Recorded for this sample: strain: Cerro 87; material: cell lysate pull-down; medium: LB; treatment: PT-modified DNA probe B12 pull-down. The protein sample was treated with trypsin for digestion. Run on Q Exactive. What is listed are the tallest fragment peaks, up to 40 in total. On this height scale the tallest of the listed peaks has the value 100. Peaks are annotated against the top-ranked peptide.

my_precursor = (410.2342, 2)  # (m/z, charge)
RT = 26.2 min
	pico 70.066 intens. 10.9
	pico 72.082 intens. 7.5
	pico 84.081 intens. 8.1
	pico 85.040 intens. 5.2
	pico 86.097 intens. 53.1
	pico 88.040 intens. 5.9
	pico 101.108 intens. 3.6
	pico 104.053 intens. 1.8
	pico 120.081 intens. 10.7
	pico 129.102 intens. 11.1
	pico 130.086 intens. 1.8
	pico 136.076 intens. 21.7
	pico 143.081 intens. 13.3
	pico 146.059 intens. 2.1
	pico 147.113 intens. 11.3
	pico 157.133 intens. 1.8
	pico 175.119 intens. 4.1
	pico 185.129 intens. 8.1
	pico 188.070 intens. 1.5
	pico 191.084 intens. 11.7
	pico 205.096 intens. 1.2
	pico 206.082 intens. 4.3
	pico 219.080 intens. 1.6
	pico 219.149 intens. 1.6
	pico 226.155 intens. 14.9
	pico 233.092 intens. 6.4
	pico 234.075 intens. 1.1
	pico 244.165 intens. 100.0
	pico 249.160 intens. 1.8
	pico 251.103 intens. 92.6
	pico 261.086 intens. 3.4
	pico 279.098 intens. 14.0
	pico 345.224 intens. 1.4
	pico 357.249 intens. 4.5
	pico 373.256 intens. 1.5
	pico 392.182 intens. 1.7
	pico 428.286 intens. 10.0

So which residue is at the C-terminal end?
K, lysine.

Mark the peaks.
70.066 is imm P, 84.081 is imm K-NH3, 86.097 is imm L/I, 88.040 is a1, 101.108 is imm K, 129.102 is y1-H2O, 130.086 is y1-NH3, 136.076 is imm Y, 147.113 is y1, 157.133 is internal IA-CO, 185.129 is internal IA, 226.155 is y2-H2O, 244.165 is y2, 251.103 is a2, 261.086 is b2-H2O, 279.098 is b2, 357.249 is y3, 392.182 is b3, 428.286 is y4

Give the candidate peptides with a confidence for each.
DYIAIPK, 99%

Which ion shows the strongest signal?
m/z 244.165 corresponds to y2, i.e. the last 2 residues (PK), charge 1+.